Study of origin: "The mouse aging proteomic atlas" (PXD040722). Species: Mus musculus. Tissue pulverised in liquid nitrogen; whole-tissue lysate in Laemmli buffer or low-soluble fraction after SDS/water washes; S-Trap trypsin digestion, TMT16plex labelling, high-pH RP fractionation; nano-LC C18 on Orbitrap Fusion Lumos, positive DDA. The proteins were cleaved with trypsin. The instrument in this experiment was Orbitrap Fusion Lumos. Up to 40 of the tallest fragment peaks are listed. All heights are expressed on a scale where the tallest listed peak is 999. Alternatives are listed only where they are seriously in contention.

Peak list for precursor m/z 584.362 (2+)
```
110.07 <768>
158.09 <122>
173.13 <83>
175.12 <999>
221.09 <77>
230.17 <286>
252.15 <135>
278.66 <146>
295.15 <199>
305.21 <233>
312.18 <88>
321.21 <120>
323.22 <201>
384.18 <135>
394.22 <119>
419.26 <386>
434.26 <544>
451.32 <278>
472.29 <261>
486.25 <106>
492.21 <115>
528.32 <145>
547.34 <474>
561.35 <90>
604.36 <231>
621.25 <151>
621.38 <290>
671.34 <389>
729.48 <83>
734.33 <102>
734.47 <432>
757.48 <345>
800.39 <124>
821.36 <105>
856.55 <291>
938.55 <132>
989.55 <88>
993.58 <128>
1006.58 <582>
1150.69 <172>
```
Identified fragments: 175.12 y1, 312.18 y2, 621.38 y5, 734.47 y6, 434.26 b1, 547.34 b2, 757.48 b4, 856.55 b5, 158.09 y1-NH3, 295.15 y2-NH3, 394.22 y3-NH3, 604.36 y5-NH3, 729.48 a4, 110.07 imm H, 305.21 whole tag
Sequence: (+304.21)-EIPIVHR
Certainty: likely
Could also be: (+304.21)-ELPIVHR (unlikely)